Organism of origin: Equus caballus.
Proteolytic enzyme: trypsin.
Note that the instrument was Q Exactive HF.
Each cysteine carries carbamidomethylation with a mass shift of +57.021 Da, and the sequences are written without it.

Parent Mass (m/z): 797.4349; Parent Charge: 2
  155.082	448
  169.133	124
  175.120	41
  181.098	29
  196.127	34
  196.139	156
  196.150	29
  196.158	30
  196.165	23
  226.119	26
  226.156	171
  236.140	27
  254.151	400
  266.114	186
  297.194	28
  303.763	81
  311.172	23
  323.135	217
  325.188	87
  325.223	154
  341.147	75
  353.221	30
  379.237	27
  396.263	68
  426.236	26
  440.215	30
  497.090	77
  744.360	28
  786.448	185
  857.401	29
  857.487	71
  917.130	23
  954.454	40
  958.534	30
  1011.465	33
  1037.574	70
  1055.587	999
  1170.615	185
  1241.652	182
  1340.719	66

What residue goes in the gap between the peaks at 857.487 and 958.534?
The gap is 101.047, which matches threonine (T), residue mass 101.048.

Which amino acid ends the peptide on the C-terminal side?
It is arginine (R).

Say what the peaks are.
175.120 y1; 786.448 y7; 857.487 y8; 958.534 y9; 1055.587 y10; 1170.615 y11; 1241.652 y12; 1340.719 y13; 155.082 b2; 254.151 b3; 353.221 b4; 1037.574 y10-H2O; 236.140 b3-H2O; 226.156 a3; 325.223 a4; 311.172 int. PNV

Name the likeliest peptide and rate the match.
GPVVADPTAPNVTVTR
Reliability: 0.99
Close rivals: none